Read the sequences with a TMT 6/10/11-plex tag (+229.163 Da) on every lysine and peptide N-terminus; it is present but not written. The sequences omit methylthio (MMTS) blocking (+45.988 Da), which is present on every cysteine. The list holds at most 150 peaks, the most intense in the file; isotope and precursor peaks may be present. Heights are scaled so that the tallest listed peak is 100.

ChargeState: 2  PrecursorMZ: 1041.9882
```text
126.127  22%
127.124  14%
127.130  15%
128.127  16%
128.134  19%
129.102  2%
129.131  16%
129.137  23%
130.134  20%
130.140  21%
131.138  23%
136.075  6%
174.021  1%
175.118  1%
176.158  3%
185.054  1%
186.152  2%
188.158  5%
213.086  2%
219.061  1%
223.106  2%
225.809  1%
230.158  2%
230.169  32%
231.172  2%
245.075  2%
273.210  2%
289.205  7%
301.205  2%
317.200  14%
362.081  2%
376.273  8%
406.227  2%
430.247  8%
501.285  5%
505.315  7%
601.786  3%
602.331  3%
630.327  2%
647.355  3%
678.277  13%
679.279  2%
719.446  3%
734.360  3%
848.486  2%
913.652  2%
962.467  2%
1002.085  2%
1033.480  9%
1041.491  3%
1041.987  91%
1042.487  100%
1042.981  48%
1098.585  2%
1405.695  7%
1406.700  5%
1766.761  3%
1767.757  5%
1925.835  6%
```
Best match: SPCDSGYSYETIEK
Confidence in the match: high, 99%
Close rivals: none in contention
Elemental formula: C84[13C]8H141N17[15N]2O31S2
Monoisotopic mass: 2081.9691 Da
Error: -3.5 ppm
Intensity explained: 89%
Cleavages seen: 7 of 13
Neutral mass: 2081.962 Da
Residues whose order the peaks leave open: P2-D4, S5-Y7, S8-Y9, T11-I12
Peaks accounted for:
1042.487,precursor(2+) iso1
1041.987,precursor(2+)
1042.981,precursor(2+) iso2
230.169,intact tag
129.137,reporter
131.138,reporter
126.127,reporter
130.140,reporter
130.134,reporter
128.134,reporter
128.127,reporter
129.131,reporter
127.130,reporter
127.124,reporter
317.200,b1
678.277,b4
1033.480,precursor-NH3(2+)
376.273,y1
1405.695,y10
289.205,a1
505.315,y2
136.075,Imm-Y
1406.700,y10 iso1
1767.757,y13 iso1
719.446,y4
1766.761,y13
679.279,b4 iso1
1098.585,y7
848.486,y5
231.172,intact tag iso1
362.081,int PCD

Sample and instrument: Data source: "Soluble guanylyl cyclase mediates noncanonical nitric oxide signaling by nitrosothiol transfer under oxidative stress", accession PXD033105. The study's record names Mus musculus and Rattus norvegicus. The study asks how soluble guanylyl cyclase (GC1) alpha subunit transfers nitrosothiols to other proteins (transnitrosation) under oxidative stress, including to oxidized thioredoxin 1 and RhoA. Cysteine S-nitrosation targets were identified by TMT-labelled quantitative proteomics with biotin-switch enrichment of modified peptides. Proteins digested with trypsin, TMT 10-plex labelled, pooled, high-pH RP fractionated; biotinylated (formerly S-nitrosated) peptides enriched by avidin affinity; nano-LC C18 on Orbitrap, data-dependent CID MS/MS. The protease used was trypsin. Mass spectrometer used: Q Exactive HF.